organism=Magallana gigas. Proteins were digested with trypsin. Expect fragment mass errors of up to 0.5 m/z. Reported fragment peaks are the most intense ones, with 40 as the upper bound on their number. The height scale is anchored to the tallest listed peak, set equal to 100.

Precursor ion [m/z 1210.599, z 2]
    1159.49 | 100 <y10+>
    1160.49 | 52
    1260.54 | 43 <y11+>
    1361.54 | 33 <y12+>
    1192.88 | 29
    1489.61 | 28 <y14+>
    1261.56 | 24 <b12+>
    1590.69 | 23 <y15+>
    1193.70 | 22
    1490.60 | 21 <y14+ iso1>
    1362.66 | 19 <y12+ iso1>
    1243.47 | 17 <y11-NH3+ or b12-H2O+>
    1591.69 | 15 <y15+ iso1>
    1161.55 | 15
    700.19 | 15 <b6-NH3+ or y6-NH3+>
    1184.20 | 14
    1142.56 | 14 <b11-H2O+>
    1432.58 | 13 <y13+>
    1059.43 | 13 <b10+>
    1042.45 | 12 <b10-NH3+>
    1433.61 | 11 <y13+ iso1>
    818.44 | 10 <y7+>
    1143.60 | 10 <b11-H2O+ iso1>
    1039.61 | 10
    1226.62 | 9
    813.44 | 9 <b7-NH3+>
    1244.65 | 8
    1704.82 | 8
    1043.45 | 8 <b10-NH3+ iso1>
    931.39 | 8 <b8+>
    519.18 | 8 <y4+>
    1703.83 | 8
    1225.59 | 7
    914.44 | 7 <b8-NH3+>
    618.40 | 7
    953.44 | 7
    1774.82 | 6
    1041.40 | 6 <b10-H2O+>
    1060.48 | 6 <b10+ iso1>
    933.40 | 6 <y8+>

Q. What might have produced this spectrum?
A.
#1 QFQLEALTGATTPEDTVVESQR 0.99

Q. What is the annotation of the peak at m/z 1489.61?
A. Identity of m/z 1489.61: y14+ - the last 14 residues (GATTPEDTVVESQR), charge 1+.